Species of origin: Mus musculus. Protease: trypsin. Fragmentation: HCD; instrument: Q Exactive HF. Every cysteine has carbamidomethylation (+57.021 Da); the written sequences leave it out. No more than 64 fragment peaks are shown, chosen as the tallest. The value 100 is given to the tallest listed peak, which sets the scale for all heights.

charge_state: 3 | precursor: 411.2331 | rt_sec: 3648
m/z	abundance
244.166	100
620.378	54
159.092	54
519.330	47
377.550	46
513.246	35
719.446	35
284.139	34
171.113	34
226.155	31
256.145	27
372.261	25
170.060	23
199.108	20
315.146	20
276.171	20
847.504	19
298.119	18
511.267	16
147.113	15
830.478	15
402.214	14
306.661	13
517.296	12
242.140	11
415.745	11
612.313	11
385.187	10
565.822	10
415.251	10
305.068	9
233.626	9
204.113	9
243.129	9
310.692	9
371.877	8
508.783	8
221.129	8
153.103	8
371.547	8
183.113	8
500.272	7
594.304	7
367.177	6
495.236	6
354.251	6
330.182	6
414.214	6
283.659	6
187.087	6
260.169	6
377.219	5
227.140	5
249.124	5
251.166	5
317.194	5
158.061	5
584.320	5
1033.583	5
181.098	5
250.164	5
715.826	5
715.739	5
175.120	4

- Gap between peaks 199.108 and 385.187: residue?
  The gap comes to 186.079. The residue that fits is tryptophan (W), residue mass 186.079.

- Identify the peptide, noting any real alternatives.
  TPWQVTFKPK, probability 0.99

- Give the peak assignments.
  y1 147.113
y2 244.166
y3 372.261
y4 519.330
y4^2 260.169
y5 620.378
y5^2 310.692
y6 719.446
y7 847.504
y8 1033.583
y8^2 517.296
y9^2 565.822
y9^3 377.550
b2 199.108
b3 385.187
b4 513.246
b5 612.313
y2-H2O 226.155
y2-NH3 227.140
y3-H2O 354.251
y7-NH3 830.478
y7-H2O^2 415.251
y7-NH3^2 415.745
y8-NH3^2 508.783
b2-H2O 181.098
b3-H2O 367.177
b4-H2O 495.236
b5-H2O 594.304
a2 171.113
a5 584.320
internal TF-CO 221.129
internal TF 249.124
internal PW-CO 256.145
internal FK 276.171
internal PW 284.139
internal WQ 315.146
internal TFK 377.219
internal WQV 414.214
internal PWQV 511.267
W immonium 159.092